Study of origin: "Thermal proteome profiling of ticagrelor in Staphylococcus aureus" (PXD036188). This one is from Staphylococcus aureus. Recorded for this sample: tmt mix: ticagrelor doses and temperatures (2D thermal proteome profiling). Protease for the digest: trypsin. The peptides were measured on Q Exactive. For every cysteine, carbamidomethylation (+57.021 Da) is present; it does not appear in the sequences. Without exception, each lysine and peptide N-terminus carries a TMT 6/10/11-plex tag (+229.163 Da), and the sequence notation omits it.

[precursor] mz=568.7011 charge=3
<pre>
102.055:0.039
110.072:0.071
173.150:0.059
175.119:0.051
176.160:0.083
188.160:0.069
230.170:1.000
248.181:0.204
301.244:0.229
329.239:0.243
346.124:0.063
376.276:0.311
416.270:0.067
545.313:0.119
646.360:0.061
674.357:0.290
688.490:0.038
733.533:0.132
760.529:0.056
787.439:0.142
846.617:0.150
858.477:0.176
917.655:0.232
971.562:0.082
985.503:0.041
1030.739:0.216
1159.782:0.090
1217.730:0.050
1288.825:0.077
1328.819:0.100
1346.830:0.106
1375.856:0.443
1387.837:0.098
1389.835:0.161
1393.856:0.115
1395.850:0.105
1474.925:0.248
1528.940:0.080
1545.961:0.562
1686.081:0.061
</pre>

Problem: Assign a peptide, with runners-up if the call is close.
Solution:
1. VSEEIALKK, almost certain

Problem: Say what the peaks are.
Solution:
whole tag: 230.170
y8: 1375.856
y1: 376.276
b4: 674.357
b1: 329.239
y4: 917.655
a1: 301.244
y5: 1030.739
b6: 858.477
y3: 846.617
b5: 787.439
y2: 733.533
b3: 545.313
b8: 1328.819
y6: 1159.782
b7: 971.562
y7: 1288.825
b2: 416.270
int. SEE: 346.124
a4: 646.360
imm. E: 102.055